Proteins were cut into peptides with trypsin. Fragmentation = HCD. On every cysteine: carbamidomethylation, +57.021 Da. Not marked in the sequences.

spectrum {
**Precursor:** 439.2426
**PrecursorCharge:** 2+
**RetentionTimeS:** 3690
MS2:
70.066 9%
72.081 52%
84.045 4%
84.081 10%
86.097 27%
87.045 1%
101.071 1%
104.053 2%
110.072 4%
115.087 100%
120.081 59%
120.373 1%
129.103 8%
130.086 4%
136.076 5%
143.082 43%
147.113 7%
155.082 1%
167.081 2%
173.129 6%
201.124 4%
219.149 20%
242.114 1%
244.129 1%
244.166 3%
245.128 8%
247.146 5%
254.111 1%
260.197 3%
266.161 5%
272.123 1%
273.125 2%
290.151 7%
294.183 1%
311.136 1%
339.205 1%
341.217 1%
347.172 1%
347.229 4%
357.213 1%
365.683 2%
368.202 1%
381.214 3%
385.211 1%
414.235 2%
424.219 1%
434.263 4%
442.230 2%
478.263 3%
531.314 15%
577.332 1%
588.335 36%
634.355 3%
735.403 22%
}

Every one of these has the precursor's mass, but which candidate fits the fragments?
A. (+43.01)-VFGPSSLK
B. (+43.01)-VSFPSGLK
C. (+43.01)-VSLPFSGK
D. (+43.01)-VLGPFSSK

(+43.01)-VFGPSSLK, option A. For the b and y ions, the match counts are 12 for A, 5 for B, 4 for C and 4 for D.

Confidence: secure, 99%
What each peak is: 70.066 [P immonium]; 72.081 [V immonium]; 84.081 [K-NH3 immonium]; 86.097 [L/I immonium]; 115.087 [a1]; 120.081 [F immonium]; 129.103 [y1-H2O]; 130.086 [y1-NH3]; 143.082 [b1]; 147.113 [y1]; 155.082 [int(GP)]; 173.129 [int(SL-CO)]; 201.124 [int(SL)]; 242.114 [int(GPS)]; 254.111 [int(PSS-H2O)]; 260.197 [y2]; 266.161 [y5^2]; 272.123 [int(PSS)]; 290.151 [b2]; 347.172 [b3]; 347.229 [y3]; 368.202 [y7^2]; 385.211 [int(PSSL)]; 434.263 [y4]; 531.314 [y5]; 588.335 [y6]; 735.403 [y7]